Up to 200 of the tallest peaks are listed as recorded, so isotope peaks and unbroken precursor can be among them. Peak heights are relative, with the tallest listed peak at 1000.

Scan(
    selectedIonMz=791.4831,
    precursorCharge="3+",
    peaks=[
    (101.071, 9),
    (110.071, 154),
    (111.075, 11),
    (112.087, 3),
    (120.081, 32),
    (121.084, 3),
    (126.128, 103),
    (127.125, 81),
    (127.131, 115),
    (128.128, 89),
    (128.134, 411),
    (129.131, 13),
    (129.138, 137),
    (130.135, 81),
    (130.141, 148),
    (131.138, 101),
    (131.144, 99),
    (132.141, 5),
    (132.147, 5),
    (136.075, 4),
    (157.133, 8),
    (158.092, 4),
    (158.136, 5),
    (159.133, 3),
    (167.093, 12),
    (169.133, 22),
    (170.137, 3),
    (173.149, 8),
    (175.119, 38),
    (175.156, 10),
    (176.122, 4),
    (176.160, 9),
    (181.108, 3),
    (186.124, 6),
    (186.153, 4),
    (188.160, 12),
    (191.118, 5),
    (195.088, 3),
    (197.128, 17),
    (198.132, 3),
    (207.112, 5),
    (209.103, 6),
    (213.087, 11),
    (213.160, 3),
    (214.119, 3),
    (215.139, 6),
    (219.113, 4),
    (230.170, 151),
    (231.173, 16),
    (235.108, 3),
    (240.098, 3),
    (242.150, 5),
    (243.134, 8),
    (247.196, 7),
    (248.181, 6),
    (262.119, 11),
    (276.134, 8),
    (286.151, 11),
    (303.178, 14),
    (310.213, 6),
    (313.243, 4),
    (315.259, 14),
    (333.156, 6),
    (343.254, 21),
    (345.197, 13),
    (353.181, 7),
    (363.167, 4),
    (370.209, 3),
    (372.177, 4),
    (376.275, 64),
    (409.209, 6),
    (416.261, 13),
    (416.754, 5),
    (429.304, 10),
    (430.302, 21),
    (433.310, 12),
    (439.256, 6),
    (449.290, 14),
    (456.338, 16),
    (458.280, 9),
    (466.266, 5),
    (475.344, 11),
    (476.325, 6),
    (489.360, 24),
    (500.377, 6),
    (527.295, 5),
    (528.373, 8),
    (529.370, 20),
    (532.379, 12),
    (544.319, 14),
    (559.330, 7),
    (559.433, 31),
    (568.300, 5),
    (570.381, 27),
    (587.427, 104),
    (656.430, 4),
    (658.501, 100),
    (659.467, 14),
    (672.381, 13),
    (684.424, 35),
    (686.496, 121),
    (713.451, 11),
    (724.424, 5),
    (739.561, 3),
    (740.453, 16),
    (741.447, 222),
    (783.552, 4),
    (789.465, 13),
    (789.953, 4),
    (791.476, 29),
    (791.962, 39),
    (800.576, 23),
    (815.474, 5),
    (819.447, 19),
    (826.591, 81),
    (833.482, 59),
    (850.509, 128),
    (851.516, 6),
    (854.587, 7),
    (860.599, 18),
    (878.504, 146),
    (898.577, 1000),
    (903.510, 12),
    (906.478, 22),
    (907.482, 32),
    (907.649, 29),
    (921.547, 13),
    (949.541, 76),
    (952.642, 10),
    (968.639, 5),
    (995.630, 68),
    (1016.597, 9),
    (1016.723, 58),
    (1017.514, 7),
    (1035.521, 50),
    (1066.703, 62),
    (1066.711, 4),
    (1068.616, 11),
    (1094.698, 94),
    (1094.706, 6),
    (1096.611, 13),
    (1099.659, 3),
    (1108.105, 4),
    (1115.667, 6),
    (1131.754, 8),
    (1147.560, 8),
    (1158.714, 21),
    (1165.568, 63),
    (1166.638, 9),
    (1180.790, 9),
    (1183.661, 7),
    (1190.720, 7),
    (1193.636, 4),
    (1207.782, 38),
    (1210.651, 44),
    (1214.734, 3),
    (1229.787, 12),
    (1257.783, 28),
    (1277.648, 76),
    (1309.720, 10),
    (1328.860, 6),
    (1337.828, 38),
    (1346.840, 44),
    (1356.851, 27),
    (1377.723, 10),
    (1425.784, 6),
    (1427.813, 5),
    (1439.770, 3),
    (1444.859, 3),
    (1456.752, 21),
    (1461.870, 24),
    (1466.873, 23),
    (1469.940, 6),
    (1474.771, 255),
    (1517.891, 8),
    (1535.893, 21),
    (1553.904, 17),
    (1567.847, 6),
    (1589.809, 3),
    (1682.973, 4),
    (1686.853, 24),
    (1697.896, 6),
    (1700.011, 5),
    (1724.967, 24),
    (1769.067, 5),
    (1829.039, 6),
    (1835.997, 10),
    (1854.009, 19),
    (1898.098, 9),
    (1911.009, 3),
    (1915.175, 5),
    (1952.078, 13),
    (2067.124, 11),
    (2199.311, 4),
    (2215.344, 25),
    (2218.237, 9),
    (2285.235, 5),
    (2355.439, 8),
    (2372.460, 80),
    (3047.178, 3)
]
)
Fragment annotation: 376.275: y1 +K(tmt) | 475.344: y2 +V | 789.465: y5 +GQE | 903.510: y6 +N | 1016.597: y7 +I | 1115.667: y8 +V | 1214.734: y9 +V | 1915.175: y13 | 345.197: b1 +(tmt)-D | 458.280: b2 +L | 559.330: b3 +T | 1158.714: b6 +IEK(tmt) | 1257.783: b7 +V | 1356.851: b8 +V | 1469.940: b9 +I | 1769.067: b12 +NGQ | 1898.098: b13 +E | 1229.787: a7 | 1328.860: a8 | 101.071: imm Q | 230.170: whole tag | 126.128: reporter | 127.125: reporter | 127.131: reporter | 128.128: reporter | 128.134: reporter | 129.131: reporter | 129.138: reporter | 130.135: reporter | 130.141: reporter | 131.138: reporter | 131.144: reporter | 132.141: reporter isotope | 132.147: reporter isotope | 231.173: whole tag isotope
Best hit: (tmt)-DLTIEK(tmt)VVINGQEVK(tmt) (90%)
Monoisotopic mass: 2371.4295 Da
Error: -0.9 ppm
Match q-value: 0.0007
Organism: Homo sapiens

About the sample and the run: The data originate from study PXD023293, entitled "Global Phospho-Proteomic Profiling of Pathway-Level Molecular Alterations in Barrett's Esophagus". The biological source of the sample is Homo sapiens. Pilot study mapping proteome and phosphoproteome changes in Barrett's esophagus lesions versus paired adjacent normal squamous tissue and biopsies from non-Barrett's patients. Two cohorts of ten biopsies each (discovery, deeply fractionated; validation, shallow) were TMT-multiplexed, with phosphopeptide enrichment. Sample conditions: material: esophageal biopsy; multiplexed: Barrett's esophagus, paired adjacent normal and non-Barrett's control biopsies. The enzyme used for digestion was trypsin. MS/MS acquired on Q Exactive HF-X. Fragment m/z values are singly charged equivalents where a charge could be assigned, and as recorded otherwise.